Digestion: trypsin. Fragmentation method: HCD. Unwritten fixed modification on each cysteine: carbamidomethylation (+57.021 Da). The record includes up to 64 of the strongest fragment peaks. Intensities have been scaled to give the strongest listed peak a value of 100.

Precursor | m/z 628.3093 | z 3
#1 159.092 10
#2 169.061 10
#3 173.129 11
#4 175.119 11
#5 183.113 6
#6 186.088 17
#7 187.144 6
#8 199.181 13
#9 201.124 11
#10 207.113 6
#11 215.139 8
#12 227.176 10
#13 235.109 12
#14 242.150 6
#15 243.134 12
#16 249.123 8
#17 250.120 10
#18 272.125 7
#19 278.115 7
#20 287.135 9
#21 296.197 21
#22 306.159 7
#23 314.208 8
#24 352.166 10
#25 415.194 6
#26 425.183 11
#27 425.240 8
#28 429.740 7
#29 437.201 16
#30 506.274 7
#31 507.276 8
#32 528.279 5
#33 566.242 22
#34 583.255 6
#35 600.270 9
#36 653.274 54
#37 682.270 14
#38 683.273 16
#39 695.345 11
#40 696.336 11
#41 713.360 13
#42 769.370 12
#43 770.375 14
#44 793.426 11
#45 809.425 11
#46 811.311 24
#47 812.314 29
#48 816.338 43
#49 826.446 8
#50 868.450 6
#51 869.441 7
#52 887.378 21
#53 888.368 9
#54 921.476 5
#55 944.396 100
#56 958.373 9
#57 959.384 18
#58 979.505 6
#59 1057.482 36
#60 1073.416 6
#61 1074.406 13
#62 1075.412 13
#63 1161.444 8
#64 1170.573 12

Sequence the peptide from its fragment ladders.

For precursor m/z 628.3093 and charge 3+: neutral mass 1881.906 Da.

The y series is read from the C-terminus and starts from water plus a proton (19.018):
y1 175.119: +156.101 = R
y2 306.159: +131.040 = M
y3 437.201: +131.042 = M
y4 566.242: +129.041 = E
y5 653.274: +87.032 = S
y6 816.338: +163.064 = Y
y7 887.378: +71.040 = A
y8 944.396: +57.018 = G
y9 1057.482: +113.086 = L/I
y10 1170.573: +113.091 = L/I
From the last y ion to the intact peptide (MH+): 712.34 = a stretch that the mass alone does not identify

Reading from the N-terminal end, the b series starts at a proton (1.007):
b2 186.088: +185.081 = tentatively A + N, or G + Q, order unknown
b3 287.135: +101.047 = T
b 600.270: +313.135 = a stretch that the mass alone does not identify
b 713.360: +113.090 = L/I
b 826.446: +113.086 = L/I

Combined: [185.081]T[313.135]LLLGAYSEMMR. These steps give only the mass of each gap. Mass does not tell L from I, so L stands for either.

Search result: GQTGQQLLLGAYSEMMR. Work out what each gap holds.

GQ accounts for the 185.081 gap (calc. 185.080).
GQQ accounts for the 313.135 gap (calc. 313.139).
Its calculated mass is 1881.908 Da, and the precursor gives 1881.906.

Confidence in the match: 0.99
Interpreted peaks: b2-NH3 = 169.06, y1 = 175.12, b2 = 186.09, LL-CO internal = 199.18, AY-CO internal = 207.11, LL internal = 227.18, AY internal = 235.11, QL internal = 242.15, b3 = 287.14, y2 = 306.16, QTGQ internal = 415.19, y3 = 437.20, y4 = 566.24, b6 = 600.27, y5 = 653.27, b7-H2O = 695.35, b7-NH3 = 696.34, b7 = 713.36, b8-NH3 = 809.43, y6 = 816.34, b8 = 826.45, y7 = 887.38, y8 = 944.40, y9 = 1057.48, y10 = 1170.57